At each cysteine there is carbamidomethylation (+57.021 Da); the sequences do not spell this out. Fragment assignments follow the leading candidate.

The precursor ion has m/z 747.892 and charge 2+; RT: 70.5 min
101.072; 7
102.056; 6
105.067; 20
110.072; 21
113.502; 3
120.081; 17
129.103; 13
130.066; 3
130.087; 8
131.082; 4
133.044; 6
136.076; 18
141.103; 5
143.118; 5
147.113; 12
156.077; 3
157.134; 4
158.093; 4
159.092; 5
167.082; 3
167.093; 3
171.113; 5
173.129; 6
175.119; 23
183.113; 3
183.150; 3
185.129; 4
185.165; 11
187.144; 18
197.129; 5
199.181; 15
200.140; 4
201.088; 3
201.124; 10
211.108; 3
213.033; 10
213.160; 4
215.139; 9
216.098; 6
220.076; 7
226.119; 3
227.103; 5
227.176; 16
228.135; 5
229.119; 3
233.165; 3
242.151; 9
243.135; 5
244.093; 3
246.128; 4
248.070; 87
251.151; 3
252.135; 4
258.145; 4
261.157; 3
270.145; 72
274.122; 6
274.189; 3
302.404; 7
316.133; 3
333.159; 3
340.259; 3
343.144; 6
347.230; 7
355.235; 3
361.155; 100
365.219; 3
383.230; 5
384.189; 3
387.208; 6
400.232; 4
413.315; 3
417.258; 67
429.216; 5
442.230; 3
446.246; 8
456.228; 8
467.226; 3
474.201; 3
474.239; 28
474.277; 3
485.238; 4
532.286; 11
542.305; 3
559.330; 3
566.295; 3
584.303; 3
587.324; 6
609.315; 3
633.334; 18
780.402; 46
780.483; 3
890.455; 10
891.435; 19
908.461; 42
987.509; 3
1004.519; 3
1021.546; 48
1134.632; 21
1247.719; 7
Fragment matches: 101.072 is immonium Q; 120.081 is immonium F; 133.044 is immonium C(cam); 158.093 is y1-NH3; 175.119 is y1; 199.181 is int. LL-CO; 220.076 is a2; 227.176 is int. LL; 242.151 is int. LQ; 246.128 is int. CL-CO; 248.070 is b2; 274.122 is int. CL; 333.159 is a3; 340.259 is int. LLL; 343.144 is b3-H2O; 355.235 is int. LLQ; 361.155 is b3; 387.208 is int. CLL; 400.232 is y2-NH3; 417.258 is y2; 446.246 is a4; 456.228 is b4-H2O; 474.239 is b4; 532.286 is y3; 559.330 is a5; 587.324 is b5; 633.334 is y4; 780.402 is y5; 890.455 is y6-H2O; 891.435 is y6-NH3; 908.461 is y6; 1004.519 is y7-NH3; 1021.546 is y7; 1134.632 is y8; 1247.719 is y9
Assignment: SCLLLQFTDK[GG]R (confidence 99%)
Modified residues: a diglycine remnant of ubiquitin on K10
Chemical formula: C64H107N19O20S
Calculated mass: 1493.7660 Da
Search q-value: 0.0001
Observed mass: 1493.769 Da

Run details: Sample origin: Homo sapiens. Sample conditions: strain: U2OS; material: cells; treatment: MG132 (proteasome inhibitor); dose: 10 µM; time: 4 h; medium: DMEM with 10% fetal bovine serum; extract: diGly (K-ε-GG) antibody enrichment; fraction: pool P1. Peptides were generated by digestion with trypsin. Instrument used: Q Exactive. Fragmentation used: HCD.